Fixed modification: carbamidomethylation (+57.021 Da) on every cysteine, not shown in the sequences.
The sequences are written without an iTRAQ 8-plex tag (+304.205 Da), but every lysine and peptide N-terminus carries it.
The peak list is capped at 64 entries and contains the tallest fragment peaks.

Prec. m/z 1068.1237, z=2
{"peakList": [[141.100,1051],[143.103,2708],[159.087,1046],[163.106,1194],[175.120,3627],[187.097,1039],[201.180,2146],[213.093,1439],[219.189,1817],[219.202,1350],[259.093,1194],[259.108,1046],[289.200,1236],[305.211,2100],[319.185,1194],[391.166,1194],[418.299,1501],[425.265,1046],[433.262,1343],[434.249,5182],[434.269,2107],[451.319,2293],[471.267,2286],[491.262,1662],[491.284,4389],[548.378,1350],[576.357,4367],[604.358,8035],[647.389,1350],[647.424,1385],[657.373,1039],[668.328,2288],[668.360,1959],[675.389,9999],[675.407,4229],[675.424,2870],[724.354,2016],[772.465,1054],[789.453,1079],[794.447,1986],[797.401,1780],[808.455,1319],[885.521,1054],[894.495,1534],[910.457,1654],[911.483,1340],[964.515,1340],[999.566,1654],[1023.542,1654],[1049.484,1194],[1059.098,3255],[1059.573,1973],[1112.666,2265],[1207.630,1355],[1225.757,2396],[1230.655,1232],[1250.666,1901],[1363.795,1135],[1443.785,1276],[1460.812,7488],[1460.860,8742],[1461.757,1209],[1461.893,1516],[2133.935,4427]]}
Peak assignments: 175.120 [y_1]; 425.265 [y_3]; 668.360 [y_5]; 797.401 [y_6]; 910.457 [y_7]; 1023.542 [y_8]; 1250.666 [y_10]; 1363.795 [y_11]; 1460.812 [y_12]; 434.249 [b_1]; 491.284 [b_2]; 604.358 [b_3]; 675.389 [b_4]; 772.465 [b_5]; 885.521 [b_6]; 999.566 [b_7]; 1112.666 [b_8]; 1225.757 [b_9]; 1443.785 [y_12-NH3]; 576.357 [a_3]; 1059.098 [precursor-H2O^2+]; 305.211 [tag ion]
Ranked matches:
1. EGLAPINLIIENELHR - 0.99
Error: +12.9 ppm; Explained intensity: 47%; Cleavages seen: 13 of 15; Neutral mass: 2134.233 Da; Order not fixed by the main ion series: N12-E13, L14-H15

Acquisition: The sample comes from Arachis hypogaea. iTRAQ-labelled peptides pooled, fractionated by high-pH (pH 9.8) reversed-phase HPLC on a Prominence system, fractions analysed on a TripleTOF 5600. Sample details: run type: fraction series; material: shell; extract: high-pH reversed-phase peptide fraction; itraq channels: mixed treatment conditions. Proteolysis: trypsin. The spectra were recorded on TripleTOF 5600.